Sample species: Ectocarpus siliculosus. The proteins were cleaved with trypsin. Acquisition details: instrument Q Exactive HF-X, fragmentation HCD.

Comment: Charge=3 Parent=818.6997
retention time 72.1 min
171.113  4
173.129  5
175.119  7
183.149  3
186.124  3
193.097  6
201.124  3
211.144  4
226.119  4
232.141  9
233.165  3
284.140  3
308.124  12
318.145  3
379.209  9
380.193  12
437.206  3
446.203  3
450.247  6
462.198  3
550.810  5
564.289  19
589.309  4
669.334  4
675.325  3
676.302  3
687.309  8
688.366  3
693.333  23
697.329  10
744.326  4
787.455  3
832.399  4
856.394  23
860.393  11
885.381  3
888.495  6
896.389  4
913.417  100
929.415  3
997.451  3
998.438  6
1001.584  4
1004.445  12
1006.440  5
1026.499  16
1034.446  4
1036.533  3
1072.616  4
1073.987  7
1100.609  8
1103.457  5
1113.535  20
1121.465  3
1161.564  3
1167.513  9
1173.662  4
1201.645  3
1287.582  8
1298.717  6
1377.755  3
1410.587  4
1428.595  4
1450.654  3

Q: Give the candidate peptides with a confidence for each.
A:
1. SGYPGPQGPYYC[Propionamide]SIGYENAFGR (prob. 0.90)

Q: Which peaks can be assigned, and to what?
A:
y(1): 175.119
y(2): 232.141
y(3): 379.209
y(4): 450.247
y(5): 564.289
y(6): 693.333
y(7): 856.394
y(8): 913.417
y(9): 1026.499
y(10): 1113.535
y(11): 1287.582
y(12): 1450.654
y(19)(2+): 1073.987
b(3): 308.124
b(5): 462.198
b(7): 687.309
b(8): 744.326
b(10): 1004.445
b(11): 1167.513
b(13): 1428.595
y(6)-H2O: 675.325
y(6)-NH3: 676.302
y(8)-NH3: 896.389
b(13)-H2O: 1410.587
IG internal: 171.113
SI-CO internal: 173.129
SI internal: 201.124
PQ internal: 226.119
GYP internal: 318.145
PGPQ internal: 380.193
QGPY internal: 446.203

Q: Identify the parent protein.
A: Glutamine synthetase (Esi_0188_0004, D7FPA6), residues 158 to 179; number of other genes with the same peptide: 1.

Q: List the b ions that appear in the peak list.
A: b3, b5, b7, b8, b10, b11 and b13.

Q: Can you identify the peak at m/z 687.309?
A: The ion observed at m/z 687.309 is b(7). It represents the first 7 residues (SGYPGPQ), charge 1+.